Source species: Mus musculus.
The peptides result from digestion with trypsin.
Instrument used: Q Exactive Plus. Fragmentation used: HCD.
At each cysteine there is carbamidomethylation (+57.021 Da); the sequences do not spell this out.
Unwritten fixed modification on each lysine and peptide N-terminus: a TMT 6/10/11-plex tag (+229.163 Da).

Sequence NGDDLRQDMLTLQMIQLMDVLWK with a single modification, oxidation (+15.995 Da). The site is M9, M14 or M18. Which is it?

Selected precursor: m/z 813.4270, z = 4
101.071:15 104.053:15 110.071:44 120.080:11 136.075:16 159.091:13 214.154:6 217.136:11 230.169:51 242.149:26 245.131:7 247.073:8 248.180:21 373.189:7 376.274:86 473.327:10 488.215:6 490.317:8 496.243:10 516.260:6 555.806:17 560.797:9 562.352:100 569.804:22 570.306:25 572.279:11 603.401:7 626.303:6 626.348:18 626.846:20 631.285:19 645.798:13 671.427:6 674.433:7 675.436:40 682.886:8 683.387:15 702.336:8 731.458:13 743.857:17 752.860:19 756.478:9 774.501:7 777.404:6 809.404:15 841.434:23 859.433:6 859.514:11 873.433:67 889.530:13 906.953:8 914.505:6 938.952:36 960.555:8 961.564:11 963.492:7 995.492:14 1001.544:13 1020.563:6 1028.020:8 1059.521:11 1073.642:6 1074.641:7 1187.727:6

NGDDLRQDM(+15.99)LTLQMIQLMDVLWK, modified at M9. b11^2 at 752.860, b12^2 at 809.404 and b13^2 at 873.433 can be matched with the modification on M9, but not with it on M14. The assignment to M9 agrees with b11^2 at 752.860, b13^2 at 873.433 and b14^2 at 938.952, while the assignment to M18 does not.

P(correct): 99%
Peak annotations: 101.071: immonium Q, 104.053: immonium M, 159.091: immonium W, 214.154: internal LQ-CO, 217.136: internal MI-CO, 230.169: tag ion, 242.149: internal LQ, 245.131: internal MI, 247.073: internal MD, 373.189: internal LQM, 376.274: y1, 488.215: internal QLMD, 516.260: b3, 562.352: y2, 572.279: b8^2, 631.285: b4, 645.798: b9^2, 675.436: y3, 702.336: b10^2, 743.857: b11-H2O^2, 752.860: b11^2, 774.501: y4, 809.404: b12^2, 873.433: b13^2, 889.530: y5, 938.952: b14^2, 995.492: b15^2, 1020.563: y6, 1059.521: b16^2